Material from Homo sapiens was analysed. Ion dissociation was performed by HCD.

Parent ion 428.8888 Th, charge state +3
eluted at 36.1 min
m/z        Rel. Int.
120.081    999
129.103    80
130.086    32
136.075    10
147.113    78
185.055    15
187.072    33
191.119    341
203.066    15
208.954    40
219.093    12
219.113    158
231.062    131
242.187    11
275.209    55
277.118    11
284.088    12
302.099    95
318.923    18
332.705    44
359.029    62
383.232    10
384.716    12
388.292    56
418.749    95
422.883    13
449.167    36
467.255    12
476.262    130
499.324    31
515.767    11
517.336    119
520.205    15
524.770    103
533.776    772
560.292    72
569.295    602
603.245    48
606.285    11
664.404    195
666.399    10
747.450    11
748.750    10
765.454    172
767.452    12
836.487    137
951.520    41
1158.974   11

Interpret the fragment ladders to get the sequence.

The neutral mass of the precursor (m/z 428.8888, 3+) is 1283.645 Da.

Stepping through the y ions from the C-terminus, beginning from water plus a proton (19.018):
y1 147.113: +128.095 = K
y2 275.209: +128.096 = K
y3 388.292: +113.083 = L/I
y4 517.336: +129.044 = E
y5 664.404: +147.068 = F
y6 765.454: +101.050 = T
y7 836.487: +71.033 = A
y8 951.520: +115.033 = D
Whole peptide (MH+) minus the last y ion: 333.13 = a gap that may be F + W, or M(+15.99) + W (this step gives no order)

b fragments, read from the N-terminus, starting with one proton (1.007):
b2 219.113: +218.106 = a gap that may be A + F (this step gives no order)
b4 449.167: +230.054 = a gap consistent with D + D
b5 520.205: +71.038 = A

Across the two ladders, b 219.113 to the complement of y 951.520: 115.03 = a gap consistent with D

These steps get as far as [218.106][115.03]DATFELKK, leaving the gaps open. L = Leu or Ile.

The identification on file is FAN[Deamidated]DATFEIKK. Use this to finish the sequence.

Gap 218.106 -> FA (218.106)
Gap 115.03 -> N[Deamidated] (115.027)
Peptide mass: 1283.640 Da (calculated).

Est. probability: 99%
Marked peaks: 120.081 = Imm-F, 533.776 = y9++, 569.295 = y10++, 191.119 = a2, 664.404 = y5, 765.454 = y6, 219.113 = b2, 836.487 = y7, 231.062 = int N[Deamidated]D, 476.262 = y8++, 517.336 = y4, 524.770 = y9-H2O++, 302.099 = int AN[Deamidated]D, 418.749 = y7++, 129.103 = y1-H2O, 147.113 = y1, 560.292 = y10-H2O++, 388.292 = y3, 275.209 = y2, 603.245 = b6-H2O, 332.705 = y5++, 951.520 = y8, 449.167 = b4, 187.072 = int AN[Deamidated], 130.086 = y1-NH3, 499.324 = y4-H2O, 203.066 = int N[Deamidated]D-CO, 520.205 = b5, 422.883 = parent-H2O+++, 467.255 = y8-H2O++, 242.187 = int IK, 277.118 = int FE, 383.232 = y6++